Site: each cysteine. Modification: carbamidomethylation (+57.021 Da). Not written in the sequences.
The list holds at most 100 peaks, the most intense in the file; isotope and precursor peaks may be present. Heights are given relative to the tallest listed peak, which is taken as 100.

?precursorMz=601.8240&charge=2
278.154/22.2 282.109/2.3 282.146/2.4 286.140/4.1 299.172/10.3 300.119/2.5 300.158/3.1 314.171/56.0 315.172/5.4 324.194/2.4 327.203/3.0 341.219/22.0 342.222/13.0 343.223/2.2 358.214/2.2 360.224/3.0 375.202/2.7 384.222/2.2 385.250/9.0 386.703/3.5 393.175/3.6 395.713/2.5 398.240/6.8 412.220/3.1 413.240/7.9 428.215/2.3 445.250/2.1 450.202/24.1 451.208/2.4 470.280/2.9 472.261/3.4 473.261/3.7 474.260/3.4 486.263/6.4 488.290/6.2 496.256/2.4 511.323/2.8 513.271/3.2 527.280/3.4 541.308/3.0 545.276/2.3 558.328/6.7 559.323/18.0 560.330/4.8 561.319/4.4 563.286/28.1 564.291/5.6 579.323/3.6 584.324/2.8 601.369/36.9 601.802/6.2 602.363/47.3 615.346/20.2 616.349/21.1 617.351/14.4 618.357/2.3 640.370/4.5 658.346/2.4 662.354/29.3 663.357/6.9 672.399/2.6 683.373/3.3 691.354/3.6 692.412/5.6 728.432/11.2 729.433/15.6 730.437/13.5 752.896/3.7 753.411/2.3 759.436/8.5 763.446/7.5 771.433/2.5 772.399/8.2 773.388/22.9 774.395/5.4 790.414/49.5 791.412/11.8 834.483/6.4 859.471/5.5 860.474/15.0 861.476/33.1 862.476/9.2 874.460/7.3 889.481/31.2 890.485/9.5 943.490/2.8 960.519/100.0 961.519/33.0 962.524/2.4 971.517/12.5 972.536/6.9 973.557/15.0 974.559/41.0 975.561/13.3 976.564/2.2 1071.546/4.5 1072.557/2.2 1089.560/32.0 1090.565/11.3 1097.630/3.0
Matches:
  IEAVQVLGDMK: 99%
Mods: none
Molecular formula: C52H91N13O17S
Cleavages seen: 8 of 10
Protein's organism: Myxococcus xanthus
Observed mass: 1201.633 Da
Fragment matches:
960.519	y9
314.171	b3
790.414	y7
961.519	y9 isotope
1089.560	y10
889.481	y8
662.354	y6
563.286	y5
450.202	y4
773.388	y7-NH3
278.154	y2
791.412	y7 isotope
1090.565	y10 isotope
299.172	int. AVQ
890.485	y8 isotope
772.399	y7-H2O
413.240	b4
663.357	y6 isotope
398.240	int. AVQV
564.291	y5 isotope
774.395	y7-NH3 isotope
315.172	b3 isotope
1071.546	y10-H2O
640.370	b6
286.140	int. LGD
386.703	y7-H2O++
300.158	int. EAV
327.203	int. VQV
943.490	y9-NH3
395.713	y7++
282.146	y5++
962.524	y9 2nd isotope
451.208	y4 isotope
428.215	int. EAVQ
1072.557	y10-H2O isotope
Further peaks fit a co-eluting peptide: NIIMIGPTGVGK/2 at m/z 600.34, with b3 341.219, y4 360.224, b4 472.261, y6 558.328, y7 615.346, y8 728.432, y9 859.471

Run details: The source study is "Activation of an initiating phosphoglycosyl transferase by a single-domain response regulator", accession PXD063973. Sample organism: Myxococcus xanthus DK 1622. The sample: strain: DK1622 background; material: cells. The digestion used trypsin. Fragmentation by HCD; spectra measured on Orbitrap Exploris 480.